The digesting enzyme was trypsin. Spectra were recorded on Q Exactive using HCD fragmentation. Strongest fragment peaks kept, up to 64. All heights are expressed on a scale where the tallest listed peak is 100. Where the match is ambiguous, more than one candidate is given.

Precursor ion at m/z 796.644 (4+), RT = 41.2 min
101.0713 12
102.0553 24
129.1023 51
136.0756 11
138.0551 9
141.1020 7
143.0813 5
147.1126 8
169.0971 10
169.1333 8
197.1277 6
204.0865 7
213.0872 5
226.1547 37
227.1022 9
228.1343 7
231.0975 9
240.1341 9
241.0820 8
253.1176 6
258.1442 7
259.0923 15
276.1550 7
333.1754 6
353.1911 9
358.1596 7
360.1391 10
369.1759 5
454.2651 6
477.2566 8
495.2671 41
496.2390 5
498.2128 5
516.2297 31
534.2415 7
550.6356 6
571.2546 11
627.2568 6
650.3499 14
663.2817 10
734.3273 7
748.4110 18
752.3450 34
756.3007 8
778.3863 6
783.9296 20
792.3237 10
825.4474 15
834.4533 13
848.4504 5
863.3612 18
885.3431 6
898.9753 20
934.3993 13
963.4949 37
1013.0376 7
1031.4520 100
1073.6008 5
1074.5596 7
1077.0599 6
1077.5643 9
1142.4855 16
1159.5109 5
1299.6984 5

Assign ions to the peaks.
147.1126 (y1), 276.1550 (y2), 534.2415 (y4), 663.2817 (y5), 792.3237 (y6), 863.3612 (y7), 934.3993 (y8), 1031.4520 (y9), 516.2297 (y9^2), 1159.5109 (y10), 226.1547 (b2), 1073.6008 (b10), 1299.6984 (b12), 650.3499 (b12^2), 748.4110 (b14^2), 783.9296 (b15^2), 834.4533 (b16^2), 898.9753 (b17^2), 963.4949 (b18^2), 1013.0376 (b19^2), 1077.0599 (b20^2), 129.1023 (y1-H2O), 258.1442 (y2-H2O), 1142.4855 (y10-NH3), 571.2546 (y10-H2O^2), 825.4474 (b16-H2O^2), 141.1020 (int(PA-CO)), 143.0813 (int(AA)), 169.0971 (int(PA)), 169.1333 (int(PV-CO)), 197.1277 (int(PV)), 213.0872 (int(TE-H2O)), 227.1022 (int(PE)), 228.1343 (int(VQ)), 231.0975 (int(TE)), 240.1341 (int(PAA)), 241.0820 (int(EE-H2O)), 259.0923 (int(EE)), 358.1596 (int(EEV)), 360.1391 (int(TEE)), 369.1759 (int(PAAE)), 454.2651 (int(KPVE)), 101.0713 (immonium Q), 102.0553 (immonium E), 1077.5643 (b20^2 13C)

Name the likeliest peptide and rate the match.
PKPVEKPAPEPEPVATEEVQPAAEEEEEK
How sure: secure

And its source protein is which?
Eukaryotic translation initiation factor 5B (eIF5B, Q9NJH7), residues 243 to 271 (other genes whose proteins hold it: 2).

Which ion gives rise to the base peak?
It is y9 at m/z 1031.4520: the last 9 residues (PAAEEEEEK), charge 1+.